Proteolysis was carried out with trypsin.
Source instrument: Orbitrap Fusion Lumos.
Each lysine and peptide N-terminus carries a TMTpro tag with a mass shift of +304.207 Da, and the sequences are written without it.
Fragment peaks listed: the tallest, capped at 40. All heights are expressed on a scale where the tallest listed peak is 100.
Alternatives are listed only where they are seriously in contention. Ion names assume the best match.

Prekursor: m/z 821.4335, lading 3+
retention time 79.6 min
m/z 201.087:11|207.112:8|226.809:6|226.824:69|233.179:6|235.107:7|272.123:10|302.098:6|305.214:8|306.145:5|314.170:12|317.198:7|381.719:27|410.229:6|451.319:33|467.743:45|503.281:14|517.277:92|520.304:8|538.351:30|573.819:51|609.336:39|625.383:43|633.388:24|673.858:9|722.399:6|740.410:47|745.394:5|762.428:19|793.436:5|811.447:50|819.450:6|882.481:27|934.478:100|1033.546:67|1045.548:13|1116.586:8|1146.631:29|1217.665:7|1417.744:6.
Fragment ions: 201.087 is internal-AQ(deam); 207.112 is internal-AY-CO; 235.107 is internal-AY; 272.123 is internal-GDV; 302.098 is internal-EGD; 305.214 is tag ion; 306.145 is internal-AYA; 314.170 is internal-LAQ(deam); 451.319 is y1; 503.281 is b2-NH3; 520.304 is b2; 538.351 is y2; 625.383 is y3; 633.388 is b3; 722.399 is y4-H2O; 740.410 is y4; 762.428 is b4; 793.436 is y5-H2O; 811.447 is y5; 819.450 is b5; 882.481 is y6; 934.478 is b6; 1033.546 is b7; 1045.548 is y7; 1116.586 is y8; 1146.631 is b8; 1217.665 is b9; 1417.744 is b11
Interpretation: TNLEGDVLAQ(deam)AYAADSSK 0.99
Modifications: deamidation on Q10
Formula: C94[13C]14H174N22[15N]4O38
Mass error: -1.9 ppm
Share of listed intensity explained: 63%
Bonds covered: 16 of 17
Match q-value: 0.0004
Taxon: Bdellovibrio bacteriovorus